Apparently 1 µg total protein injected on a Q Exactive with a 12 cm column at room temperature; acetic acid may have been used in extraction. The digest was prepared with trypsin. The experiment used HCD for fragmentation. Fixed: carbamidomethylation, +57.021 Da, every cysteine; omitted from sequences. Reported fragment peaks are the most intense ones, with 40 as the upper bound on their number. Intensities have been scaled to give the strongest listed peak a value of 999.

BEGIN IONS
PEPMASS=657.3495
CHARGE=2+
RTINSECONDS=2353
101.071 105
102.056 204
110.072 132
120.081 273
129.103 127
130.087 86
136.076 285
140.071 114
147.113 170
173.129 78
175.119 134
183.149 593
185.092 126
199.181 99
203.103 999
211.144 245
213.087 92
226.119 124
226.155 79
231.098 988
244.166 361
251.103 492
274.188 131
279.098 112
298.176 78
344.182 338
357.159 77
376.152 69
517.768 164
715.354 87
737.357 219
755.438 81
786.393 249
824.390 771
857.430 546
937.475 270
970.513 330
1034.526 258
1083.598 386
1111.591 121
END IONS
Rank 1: TELLAARPQMPS (confidence 0.99)
Modified residues: none
Calculated monoisotopic mass: 1312.6809 Da
Neutral mass: 1312.684 Da
Peak identities: 203.103 [y2], 715.354 [y6], 786.393 [y7], 857.430 [y8], 970.513 [y9], 1083.598 [y10], 231.098 [b2], 344.182 [b3], 755.438 [b7], 1111.591 [b10], 185.092 [y2-H2O], 213.087 [b2-H2O], 226.119 [internal-PQ], 357.159 [internal-PQM], 101.071 [immonium Q], 102.056 [immonium E]